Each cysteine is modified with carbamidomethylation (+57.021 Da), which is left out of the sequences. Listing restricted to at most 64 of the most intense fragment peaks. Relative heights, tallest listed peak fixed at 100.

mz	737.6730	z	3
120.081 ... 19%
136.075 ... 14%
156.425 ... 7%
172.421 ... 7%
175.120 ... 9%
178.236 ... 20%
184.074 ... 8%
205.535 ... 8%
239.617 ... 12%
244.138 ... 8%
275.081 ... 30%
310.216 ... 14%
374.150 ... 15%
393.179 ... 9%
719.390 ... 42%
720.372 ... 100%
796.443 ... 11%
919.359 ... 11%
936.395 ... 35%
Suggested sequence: CNVPLVLMNSFNTDDDTQK (60%); or none of these (40%)
Observed mass: 2209.997 Da
Labelled peaks:
120.081 ... 19% imm(F)
136.075 ... 14% ?
156.425 ... 7% ?
172.421 ... 7% ?
175.120 ... 9% ?
178.236 ... 20% ?
184.074 ... 8% ?
205.535 ... 8% ?
239.617 ... 12% ?
244.138 ... 8% ?
275.081 ... 30% b2
310.216 ... 14% ?
374.150 ... 15% b3
393.179 ... 9% ?
719.390 ... 42% ?
720.372 ... 100% ?
796.443 ... 11% b7
919.359 ... 11% y8-NH3
936.395 ... 35% y8

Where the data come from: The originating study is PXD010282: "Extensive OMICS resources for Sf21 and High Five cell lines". Species in the dataset: Spodoptera frugiperda and Trichoplusia ni. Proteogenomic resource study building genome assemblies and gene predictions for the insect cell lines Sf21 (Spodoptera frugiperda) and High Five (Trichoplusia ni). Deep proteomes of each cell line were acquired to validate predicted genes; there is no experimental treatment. Sample conditions: strain: High Five; material: cells; extract: tryptic peptides, high pH reversed-phase prefractionated; method: MaxQuant Andromeda peak list, HCD FTMS. Proteins were proteolysed with trypsin. Multiply charged fragments may be listed at their singly charged m/z, since the data were charge-deconvoluted.